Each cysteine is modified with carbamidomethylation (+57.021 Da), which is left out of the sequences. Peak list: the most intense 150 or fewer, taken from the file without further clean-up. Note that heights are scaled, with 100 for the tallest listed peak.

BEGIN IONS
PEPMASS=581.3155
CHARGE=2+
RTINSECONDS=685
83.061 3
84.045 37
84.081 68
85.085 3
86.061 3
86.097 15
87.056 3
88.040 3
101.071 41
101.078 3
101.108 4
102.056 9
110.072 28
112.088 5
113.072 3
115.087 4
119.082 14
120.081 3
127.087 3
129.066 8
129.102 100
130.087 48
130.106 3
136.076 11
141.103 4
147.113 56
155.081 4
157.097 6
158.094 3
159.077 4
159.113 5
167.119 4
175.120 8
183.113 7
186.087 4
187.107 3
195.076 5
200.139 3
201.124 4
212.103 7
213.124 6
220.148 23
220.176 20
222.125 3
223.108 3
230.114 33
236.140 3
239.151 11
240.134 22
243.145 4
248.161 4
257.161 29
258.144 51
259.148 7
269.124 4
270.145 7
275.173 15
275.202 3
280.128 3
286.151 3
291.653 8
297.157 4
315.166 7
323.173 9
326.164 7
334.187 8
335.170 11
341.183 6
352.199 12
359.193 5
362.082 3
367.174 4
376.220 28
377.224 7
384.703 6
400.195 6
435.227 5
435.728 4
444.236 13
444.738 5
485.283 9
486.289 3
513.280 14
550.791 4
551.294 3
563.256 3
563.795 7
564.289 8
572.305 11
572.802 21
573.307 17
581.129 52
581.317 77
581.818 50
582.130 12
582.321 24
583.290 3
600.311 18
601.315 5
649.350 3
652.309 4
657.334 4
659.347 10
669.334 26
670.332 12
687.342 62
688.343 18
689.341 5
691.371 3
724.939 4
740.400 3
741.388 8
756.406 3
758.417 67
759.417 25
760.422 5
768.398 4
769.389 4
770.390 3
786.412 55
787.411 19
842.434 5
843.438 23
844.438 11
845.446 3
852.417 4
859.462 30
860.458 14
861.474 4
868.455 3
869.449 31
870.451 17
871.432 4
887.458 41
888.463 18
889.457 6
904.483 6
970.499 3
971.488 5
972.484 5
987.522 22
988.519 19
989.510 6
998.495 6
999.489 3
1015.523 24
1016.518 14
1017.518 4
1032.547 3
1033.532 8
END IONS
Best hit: RENISSVTQK - 0.99
Chemical formula: C47H84N16O18
Error: +1.3 ppm
Protein: Malate:quinone oxidoreductase (PF3D7_0616800, C6KT09)
Protein positions: 158-167
Taxon: Plasmodium falciparum
Observed mass: 1160.616 Da
Order not fixed by the main ion series: R1-E2
Fragment annotation:
mz,ion
147.113,y1
275.173,y2
376.220,y3
649.350,y6
286.151,b2
400.195,b3
513.280,b4
600.311,b5
687.342,b6
786.412,b7
887.458,b8
444.236,b8(2+)
1015.523,b9
129.102,y1-H2O
130.087,y1-NH3
257.161,y2-H2O
258.144,y2-NH3
359.193,y3-NH3
859.462,y8-NH3
987.522,y9-H2O
269.124,b2-NH3
583.290,b5-NH3
291.653,b5-H2O(2+)
669.334,b6-H2O
335.170,b6-H2O(2+)
768.398,b7-H2O
769.389,b7-NH3
384.703,b7-H2O(2+)
869.449,b8-H2O
435.227,b8-H2O(2+)
998.495,b9-NH3
485.283,a4
659.347,a6
758.417,a7
572.305,precursor-H2O(2+)
572.802,precursor-NH3(2+)
581.317,precursor(2+)
159.113,internal-SV-CO
183.113,internal-IS-H2O
187.107,internal-SV
201.124,internal-IS
212.103,internal-TQ-H2O
230.114,internal-TQ
297.157,internal-NIS-H2O
315.166,internal-NIS
84.045,immonium E-H2O
84.081,immonium K-NH3
86.097,immonium L/I
87.056,immonium N
101.071,immonium Q
101.108,immonium K
102.056,immonium E
112.088,immonium R-NH3
85.085,immonium K-NH3+i
130.106,y1-H2O+i
259.148,y2-NH3+i
377.224,y3+i
435.728,b8-H2O(2+)+i
444.738,b8(2+)+i
486.289,a4+i
573.307,precursor-NH3(2+)+i
581.818,precursor(2+)+i
582.321,precursor(2+)+2i
601.315,b5+i
670.332,b6-H2O+i
688.343,b6+i
689.341,b6+2i
759.417,a7+i
760.422,a7+2i
770.390,b7-NH3+i
787.411,b7+i
860.458,y8-NH3+i
870.451,b8-H2O+i
888.463,b8+i
988.519,y9-H2O+i
1016.518,b9+i
1017.518,b9+2i

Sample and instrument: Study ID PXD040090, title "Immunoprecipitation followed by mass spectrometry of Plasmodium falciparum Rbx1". The specimen is from Plasmodium falciparum 3D7. Recorded for this sample: genotype: episomal PfRbx1-myc expression; treatment: Myc-Trap immunoprecipitation; extract: anti-Myc immunoprecipitate eluate. The digesting enzyme was trypsin. Spectra were acquired by HCD fragmentation; the instrument was Q Exactive HF.